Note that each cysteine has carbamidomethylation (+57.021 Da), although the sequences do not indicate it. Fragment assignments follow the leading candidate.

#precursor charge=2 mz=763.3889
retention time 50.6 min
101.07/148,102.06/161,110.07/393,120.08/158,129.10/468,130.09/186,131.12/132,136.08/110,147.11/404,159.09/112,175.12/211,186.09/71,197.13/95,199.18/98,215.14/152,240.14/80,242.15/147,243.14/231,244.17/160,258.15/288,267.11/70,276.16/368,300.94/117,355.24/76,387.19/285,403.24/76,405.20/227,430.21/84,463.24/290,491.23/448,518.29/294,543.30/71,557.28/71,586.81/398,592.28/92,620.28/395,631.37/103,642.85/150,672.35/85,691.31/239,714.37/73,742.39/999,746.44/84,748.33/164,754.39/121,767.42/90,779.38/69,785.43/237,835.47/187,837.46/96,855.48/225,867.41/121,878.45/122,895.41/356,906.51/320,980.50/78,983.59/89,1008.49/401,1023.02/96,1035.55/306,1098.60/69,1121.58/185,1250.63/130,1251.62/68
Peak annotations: immonium Q at 101.07, immonium E at 102.06, immonium H at 110.07, immonium F at 120.08, y1-18 at 129.10, y1-17 at 130.09, y1 at 147.11, internal EL-28 at 215.14, internal EL at 243.14, y2-18 at 258.15, internal HE at 267.11, y2 at 276.16, y3-18 at 387.19, y3 at 405.20, a4 at 463.24, b4 at 491.23, y4 at 518.29, y10^2 at 586.81, a5 at 592.28, b5 at 620.28, y5 at 631.37, b6 at 691.31, b7 at 748.33, p-18^2 at 754.39, y7 at 835.47, a8 at 867.41, b8 at 895.41, y8 at 906.51, a9 at 980.50, b9 at 1008.49, y9 at 1035.55, b10 at 1121.58, b11 at 1250.63
Top candidate: [-17.0265]-QELHEAGFIIEEK
ID confidence: confident, 99%
Also possible: none found
Modifications: cyclisation to pyroglutamate on the N-terminus
Elemental formula: C69H104N16O23
Calculated mass: 1524.7460 Da
Mass error: +11.3 ppm
Bond coverage: 10 of 12
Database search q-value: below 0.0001
Order not fixed by the main ion series: Q1-L3

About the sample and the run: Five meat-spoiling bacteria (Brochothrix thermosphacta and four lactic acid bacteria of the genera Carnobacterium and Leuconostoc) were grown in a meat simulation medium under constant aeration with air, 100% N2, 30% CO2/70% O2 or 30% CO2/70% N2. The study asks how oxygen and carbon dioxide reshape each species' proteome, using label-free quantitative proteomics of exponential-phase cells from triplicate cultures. Sample conditions: material: bacterial cells; medium: meat simulation medium; time: exponential growth phase. Protein cleavage by trypsin. Fragmentation by HCD; spectra measured on Q Exactive HF-X.